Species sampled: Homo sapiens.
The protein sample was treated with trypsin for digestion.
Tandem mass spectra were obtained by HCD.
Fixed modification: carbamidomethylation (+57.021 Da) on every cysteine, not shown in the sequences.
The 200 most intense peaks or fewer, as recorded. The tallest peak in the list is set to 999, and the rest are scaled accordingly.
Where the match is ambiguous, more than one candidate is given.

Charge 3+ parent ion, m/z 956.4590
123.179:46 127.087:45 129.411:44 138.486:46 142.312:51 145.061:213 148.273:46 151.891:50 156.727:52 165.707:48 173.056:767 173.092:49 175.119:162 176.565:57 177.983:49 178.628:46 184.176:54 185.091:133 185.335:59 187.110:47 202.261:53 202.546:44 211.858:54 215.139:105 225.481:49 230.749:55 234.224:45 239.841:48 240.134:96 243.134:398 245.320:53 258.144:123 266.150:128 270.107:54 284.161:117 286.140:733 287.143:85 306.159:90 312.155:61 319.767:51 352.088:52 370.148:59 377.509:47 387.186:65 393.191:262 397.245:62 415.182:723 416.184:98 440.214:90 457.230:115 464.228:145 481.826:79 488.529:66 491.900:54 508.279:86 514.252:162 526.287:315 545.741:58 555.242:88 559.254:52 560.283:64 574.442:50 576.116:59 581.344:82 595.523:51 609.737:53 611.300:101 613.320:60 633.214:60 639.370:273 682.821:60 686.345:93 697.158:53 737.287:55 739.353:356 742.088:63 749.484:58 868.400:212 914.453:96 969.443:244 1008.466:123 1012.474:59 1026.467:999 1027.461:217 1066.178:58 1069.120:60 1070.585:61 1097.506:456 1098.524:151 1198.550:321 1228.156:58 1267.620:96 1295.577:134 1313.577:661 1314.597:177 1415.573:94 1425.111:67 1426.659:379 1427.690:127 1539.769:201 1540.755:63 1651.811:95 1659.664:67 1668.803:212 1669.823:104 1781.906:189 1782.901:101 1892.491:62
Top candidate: [+43.0058]-EIEVDSSPSVLEILDTAGTEQFASMR
Probability correct: 99%
Monoisotopic mass: 2866.3542 Da
Intensity explained: 67%
Measured neutral mass: 2866.355 Da
What each peak is: 145.06 a_1, 173.06 b_1, 173.09 internal-TA, 175.12 y_1, 185.09 internal-SP, 215.14 internal-IE-CO, 243.13 internal-IE, 258.14 a_2, 266.15 internal-PSV-H2O, 284.16 internal-PSV, 286.14 b_2, 287.14 b_2 isotope, 306.16 y_2, 387.19 a_3, 393.19 y_3, 397.25 internal-PSVL, 415.18 b_3, 416.18 b_3 isotope, 457.23 internal-IEVD, 464.23 y_4, 514.25 b_4, 526.29 internal-PSVLE, 611.30 y_5, 639.37 internal-PSVLEI, 739.35 y_6, 868.40 y_7, 969.44 y_8, 1008.47 y_9-H2O, 1026.47 y_9, 1027.46 y_9 isotope, 1097.51 y_10, 1198.55 y_11, 1295.58 y_12-H2O, 1313.58 y_12, 1426.66 y_13, 1651.81 b_15-H2O, 1668.80 y_15